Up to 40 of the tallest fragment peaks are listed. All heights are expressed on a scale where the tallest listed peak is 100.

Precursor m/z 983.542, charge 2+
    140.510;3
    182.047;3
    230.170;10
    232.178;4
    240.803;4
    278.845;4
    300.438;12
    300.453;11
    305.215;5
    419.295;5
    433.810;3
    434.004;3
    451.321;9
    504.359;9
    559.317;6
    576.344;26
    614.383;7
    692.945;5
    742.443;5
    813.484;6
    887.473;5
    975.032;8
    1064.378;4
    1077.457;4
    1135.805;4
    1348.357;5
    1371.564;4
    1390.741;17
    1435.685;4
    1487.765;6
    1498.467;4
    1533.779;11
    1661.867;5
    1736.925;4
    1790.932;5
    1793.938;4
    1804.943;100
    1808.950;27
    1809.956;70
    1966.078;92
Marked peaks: 1966.078 -> p | 576.344 -> b2 | 1390.741 -> y11 | 451.321 -> y1 | 975.032 -> p-NH3++ | 614.383 -> y2 | 559.317 -> b2-NH3 | 1487.765 -> y12-H2O | 813.484 -> y5 | 742.443 -> y4 | 305.215 -> whole tag
Possible identities:
#1 [+304.2071]-RDPAGHSQAGAYK[+304.2071] (prob. 90%)
Theoretical neutral mass: 1965.0678 Da | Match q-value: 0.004 | Observed mass: 1965.069 Da | Order taken from the database: R1-D2, P3-Q8, G10-A11

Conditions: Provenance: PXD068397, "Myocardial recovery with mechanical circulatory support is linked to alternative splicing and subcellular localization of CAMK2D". Organism of origin: Homo sapiens. Proteolytic enzyme: trypsin. The mass spectrometer was Q Exactive HF-X. Fragment m/z values are singly charged equivalents where a charge could be assigned, and as recorded otherwise.